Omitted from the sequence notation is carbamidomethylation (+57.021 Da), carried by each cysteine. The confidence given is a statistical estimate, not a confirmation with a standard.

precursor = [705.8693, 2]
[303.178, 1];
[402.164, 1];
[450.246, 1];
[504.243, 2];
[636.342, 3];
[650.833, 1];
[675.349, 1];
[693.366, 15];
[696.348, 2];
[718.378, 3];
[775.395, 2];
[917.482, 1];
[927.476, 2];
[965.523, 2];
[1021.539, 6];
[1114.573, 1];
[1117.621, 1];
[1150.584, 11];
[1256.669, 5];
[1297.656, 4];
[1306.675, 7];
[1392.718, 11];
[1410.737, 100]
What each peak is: y2 at 303.178 | y3 at 450.246 | y5 at 636.342 | y6 at 693.366 | y9 at 1021.539 | y10 at 1150.584 | y11 at 1297.656 | b5 at 504.243 | b6 at 718.378 | b7 at 775.395 | y6-18 at 675.349 | prec at 1410.737
Putative peptide: LFEGGK[hydroxyisobutyryl]GSVFQR, 0.90
Molecular formula: C64H99N17O19
Matched intensity: 81%
Cleavages seen: 8 of 11
Precursor neutral mass: 1409.724 Da

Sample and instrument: Sample source (organism): Mus musculus. Conditions of this sample: material: kidney. The digest was prepared with trypsin. MS/MS acquired on timsTOF Pro. Fragment peaks have been charge-reduced to 1+ wherever their charge could be determined.